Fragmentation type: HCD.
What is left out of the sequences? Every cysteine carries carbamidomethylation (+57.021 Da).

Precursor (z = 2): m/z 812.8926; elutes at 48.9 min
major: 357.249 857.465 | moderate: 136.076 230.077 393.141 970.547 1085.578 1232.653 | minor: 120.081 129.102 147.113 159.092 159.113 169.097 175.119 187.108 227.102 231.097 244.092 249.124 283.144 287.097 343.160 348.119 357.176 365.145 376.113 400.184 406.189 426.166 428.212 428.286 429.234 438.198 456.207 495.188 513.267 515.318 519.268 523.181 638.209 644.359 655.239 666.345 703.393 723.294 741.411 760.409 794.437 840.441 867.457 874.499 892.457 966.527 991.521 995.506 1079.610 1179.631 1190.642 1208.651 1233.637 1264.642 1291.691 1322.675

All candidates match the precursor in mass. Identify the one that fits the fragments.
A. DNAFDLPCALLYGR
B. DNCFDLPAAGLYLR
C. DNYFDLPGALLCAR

(C)
b and y ions matched: 2 for A, 2 for B and 13 for C.

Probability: 0.99
Fragment ions: Imm-F (120.08) | Imm-Y (136.08) | y1 (175.12) | b2 (230.08) | a3 (365.15) | b3-NH3 (376.11) | b3 (393.14) | y3 (406.19) | internal YFD (426.17) | y8++ (429.23) | y4 (519.27) | b4-NH3 (523.18) | b5-NH3 (638.21) | b5 (655.24) | y6 (703.39) | y7 (760.41) | y8-NH3 (840.44) | y8 (857.47) | y9 (970.55) | y10 (1085.58) | y11 (1232.65)